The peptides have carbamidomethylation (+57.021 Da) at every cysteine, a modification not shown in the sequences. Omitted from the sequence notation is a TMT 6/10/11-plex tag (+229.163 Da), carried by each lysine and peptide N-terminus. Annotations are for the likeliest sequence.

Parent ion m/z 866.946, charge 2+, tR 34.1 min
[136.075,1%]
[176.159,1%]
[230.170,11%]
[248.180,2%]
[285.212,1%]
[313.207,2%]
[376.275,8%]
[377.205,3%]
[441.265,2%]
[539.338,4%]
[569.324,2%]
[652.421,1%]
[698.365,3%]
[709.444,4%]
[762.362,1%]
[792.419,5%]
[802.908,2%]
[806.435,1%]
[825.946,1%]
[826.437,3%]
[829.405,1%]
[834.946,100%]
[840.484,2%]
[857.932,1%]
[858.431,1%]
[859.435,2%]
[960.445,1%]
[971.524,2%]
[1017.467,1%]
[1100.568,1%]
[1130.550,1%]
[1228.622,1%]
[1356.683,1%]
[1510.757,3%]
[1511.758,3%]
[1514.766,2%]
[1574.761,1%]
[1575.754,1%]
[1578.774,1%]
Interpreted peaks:
- 136.075: immonium Y
- 230.170: intact tag
- 376.275: y(1)
- 377.205: b(1)
- 441.265: b(2)-CH4SO
- 539.338: y(2)
- 569.324: b(3)-CH4SO
- 652.421: y(3)
- 698.365: b(4)-CH4SO
- 709.444: y(4)
- 762.362: b(4)
- 829.405: b(5)-CH4SO
- 834.946: p-CH4SO^2
- 840.484: y(5)
- 857.932: p-H2O^2
- 858.431: p-NH3^2
- 960.445: b(6)-CH4SO
- 971.524: y(6)
- 1017.467: b(7)-CH4SO
- 1100.568: y(7)
- 1130.550: b(8)-CH4SO
- 1228.622: y(8)
- 1356.683: y(9)
Best hit: M(ox)QQEMMGLYK [99%]
Mods: oxidation on M1; Bond coverage: 9 of 9; Protein match: Membrane protein insertase YidC (yidC, A0A6P1ZLU5); Position in protein: 411-420; Organism: Oceanidesulfovibrio marinus; Residues whose order the peaks leave open: none

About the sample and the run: The sample under study is from Oceanidesulfovibrio marinus. Proteolysis: trypsin. Spectra were acquired by HCD fragmentation; the instrument was Q Exactive Plus.